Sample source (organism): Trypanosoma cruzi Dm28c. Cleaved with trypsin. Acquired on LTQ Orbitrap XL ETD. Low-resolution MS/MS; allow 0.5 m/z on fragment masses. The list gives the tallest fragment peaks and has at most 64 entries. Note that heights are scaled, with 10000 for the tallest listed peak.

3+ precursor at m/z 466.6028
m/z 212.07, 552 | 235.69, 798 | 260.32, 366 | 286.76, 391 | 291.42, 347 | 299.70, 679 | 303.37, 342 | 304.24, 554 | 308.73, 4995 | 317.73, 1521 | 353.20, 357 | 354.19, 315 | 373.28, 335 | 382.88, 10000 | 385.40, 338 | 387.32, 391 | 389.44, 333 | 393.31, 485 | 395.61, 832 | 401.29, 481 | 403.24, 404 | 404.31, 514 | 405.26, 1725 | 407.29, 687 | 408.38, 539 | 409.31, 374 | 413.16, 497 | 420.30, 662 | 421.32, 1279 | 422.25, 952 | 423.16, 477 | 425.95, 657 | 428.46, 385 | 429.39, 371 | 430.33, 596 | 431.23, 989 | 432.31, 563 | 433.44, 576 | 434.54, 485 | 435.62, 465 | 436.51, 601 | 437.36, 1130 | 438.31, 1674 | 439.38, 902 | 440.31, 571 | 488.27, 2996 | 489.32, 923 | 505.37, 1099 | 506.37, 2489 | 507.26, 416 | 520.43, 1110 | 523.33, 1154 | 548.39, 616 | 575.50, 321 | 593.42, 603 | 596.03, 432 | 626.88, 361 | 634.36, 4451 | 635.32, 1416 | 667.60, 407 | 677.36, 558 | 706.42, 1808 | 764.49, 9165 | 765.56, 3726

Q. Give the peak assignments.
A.
y2	260.32
y3	407.29
y4	520.43
y6	764.49
y6++	382.88
b2	304.24
b3	405.26
b4	506.37
b5	634.36
b5++	317.73
b5-H2O++	308.73
b4-H2O or y8-H2O++	488.27
b4 isotope	507.26
b5 isotope	635.32
y6 isotope	765.56

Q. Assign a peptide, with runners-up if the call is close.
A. RFTTQPFLFLK
Confidence: confident, 99%
Close rivals: none

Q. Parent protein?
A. Flagellar attachment zone protein 1 conserved domain-containing protein (TCDM_05004, V5AZQ0), residues 748 to 758.

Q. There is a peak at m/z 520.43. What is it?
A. The ion y4 gives the peak at m/z 520.43; it corresponds to the last 4 residues (LFLK), charge 1+.

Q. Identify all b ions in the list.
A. b2, b3, b4 and b5.